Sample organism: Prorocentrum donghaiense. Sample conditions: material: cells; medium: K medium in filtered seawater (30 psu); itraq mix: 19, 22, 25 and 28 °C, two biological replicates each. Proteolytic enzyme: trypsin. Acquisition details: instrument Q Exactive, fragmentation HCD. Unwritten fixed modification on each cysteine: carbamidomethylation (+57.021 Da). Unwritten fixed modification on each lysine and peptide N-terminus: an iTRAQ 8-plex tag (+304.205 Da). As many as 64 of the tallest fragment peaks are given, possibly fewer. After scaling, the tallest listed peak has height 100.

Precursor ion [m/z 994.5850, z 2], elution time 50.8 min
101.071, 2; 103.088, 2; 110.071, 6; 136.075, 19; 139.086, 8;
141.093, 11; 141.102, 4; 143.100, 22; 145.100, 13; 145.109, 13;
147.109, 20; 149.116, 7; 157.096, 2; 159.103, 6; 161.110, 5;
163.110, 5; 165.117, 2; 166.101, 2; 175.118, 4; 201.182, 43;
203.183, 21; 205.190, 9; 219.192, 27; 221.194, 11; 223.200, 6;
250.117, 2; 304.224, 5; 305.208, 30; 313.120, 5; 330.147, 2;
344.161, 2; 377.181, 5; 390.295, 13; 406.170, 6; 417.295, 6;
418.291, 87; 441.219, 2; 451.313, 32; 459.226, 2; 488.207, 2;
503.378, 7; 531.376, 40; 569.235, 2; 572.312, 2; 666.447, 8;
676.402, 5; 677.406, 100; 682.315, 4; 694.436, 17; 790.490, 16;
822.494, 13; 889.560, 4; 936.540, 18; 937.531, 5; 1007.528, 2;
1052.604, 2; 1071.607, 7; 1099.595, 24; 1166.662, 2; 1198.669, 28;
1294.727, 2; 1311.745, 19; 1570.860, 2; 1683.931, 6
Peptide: ILYQNYVIPEK
Match probability: 99%
Modifications: only the fixed ones
Chemical formula: C80[13C]14H150N20[15N]2O24
Explained intensity: 62%
Bond coverage: 9 of 10
Termini: one end was not made by the enzyme
Residues whose order the peaks leave open: P9-E10
What each peak is:
101.071, 2 (imm. Q); 103.088, 2 (unassigned); 110.071, 6 (unassigned); 136.075, 19 (imm. Y); 139.086, 8 (unassigned);
141.093, 11 (unassigned); 141.102, 4 (unassigned); 143.100, 22 (unassigned); 145.100, 13 (unassigned); 145.109, 13 (unassigned);
147.109, 20 (unassigned); 149.116, 7 (unassigned); 157.096, 2 (unassigned); 159.103, 6 (unassigned); 161.110, 5 (unassigned);
163.110, 5 (unassigned); 165.117, 2 (unassigned); 166.101, 2 (unassigned); 175.118, 4 (unassigned); 201.182, 43 (unassigned);
203.183, 21 (unassigned); 205.190, 9 (unassigned); 219.192, 27 (unassigned); 221.194, 11 (unassigned); 223.200, 6 (unassigned);
250.117, 2 (unassigned); 304.224, 5 (unassigned); 305.208, 30 (cleaved tag); 313.120, 5 (unassigned); 330.147, 2 (unassigned);
344.161, 2 (unassigned); 377.181, 5 (internal NYV); 390.295, 13 (a1); 406.170, 6 (internal YQN); 417.295, 6 (unassigned);
418.291, 87 (b1); 441.219, 2 (unassigned); 451.313, 32 (y1); 459.226, 2 (unassigned); 488.207, 2 (unassigned);
503.378, 7 (a2); 531.376, 40 (b2); 569.235, 2 (unassigned); 572.312, 2 (unassigned); 666.447, 8 (a3);
676.402, 5 (unassigned); 677.406, 100 (y3); 682.315, 4 (unassigned); 694.436, 17 (b3); 790.490, 16 (y4);
822.494, 13 (b4); 889.560, 4 (y5); 936.540, 18 (b5); 937.531, 5 (unassigned); 1007.528, 2 (unassigned);
1052.604, 2 (unassigned); 1071.607, 7 (a6); 1099.595, 24 (b6); 1166.662, 2 (y7); 1198.669, 28 (b7);
1294.727, 2 (y8); 1311.745, 19 (b8); 1570.860, 2 (y10); 1683.931, 6 (unassigned)